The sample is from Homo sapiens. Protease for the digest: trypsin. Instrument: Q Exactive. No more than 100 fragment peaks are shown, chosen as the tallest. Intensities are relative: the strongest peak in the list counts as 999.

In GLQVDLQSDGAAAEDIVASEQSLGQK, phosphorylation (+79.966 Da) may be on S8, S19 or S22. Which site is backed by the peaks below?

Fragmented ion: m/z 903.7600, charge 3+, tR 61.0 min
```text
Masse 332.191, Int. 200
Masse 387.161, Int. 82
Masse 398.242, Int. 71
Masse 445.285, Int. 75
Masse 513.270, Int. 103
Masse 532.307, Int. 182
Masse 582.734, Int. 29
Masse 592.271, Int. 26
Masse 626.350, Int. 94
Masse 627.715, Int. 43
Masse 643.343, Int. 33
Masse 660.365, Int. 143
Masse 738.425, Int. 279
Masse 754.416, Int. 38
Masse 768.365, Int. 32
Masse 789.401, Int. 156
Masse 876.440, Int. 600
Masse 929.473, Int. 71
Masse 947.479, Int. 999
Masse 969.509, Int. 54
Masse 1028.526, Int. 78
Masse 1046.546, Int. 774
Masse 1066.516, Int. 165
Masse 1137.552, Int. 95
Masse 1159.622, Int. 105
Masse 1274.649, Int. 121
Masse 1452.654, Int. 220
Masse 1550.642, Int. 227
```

The peptide is GLQVDLQS[Phospho]DGAAAEDIVASEQSLGQK, with the modification on S8. There is a fit between y8+ at 876.440, y9+ at 947.479 and y10+ at 1046.546 and S8, and none between y8+ at 876.440, y9+ at 947.479 and y10+ at 1046.546 and S19. The modification must be on S8, not on S22, to fit y8+ at 876.440, y9+ at 947.479 and y10+ at 1046.546.

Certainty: near certain
Fragment ions:
332.191: y3+
398.242: b4+
445.285: y4+
513.270: b5+
532.307: y5+
626.350: b6+
643.343: y6-NH3+
660.365: y6+
754.416: b7+
789.401: y7+
876.440: y8+
929.473: y9-H2O+
947.479: y9+
1028.526: y10-H2O+
1046.546: y10+
1066.516: b11-H3PO4+
1137.552: b12-H3PO4+
1159.622: y11+
1274.649: y12+
1452.654: b15-H3PO4+
1550.642: b15+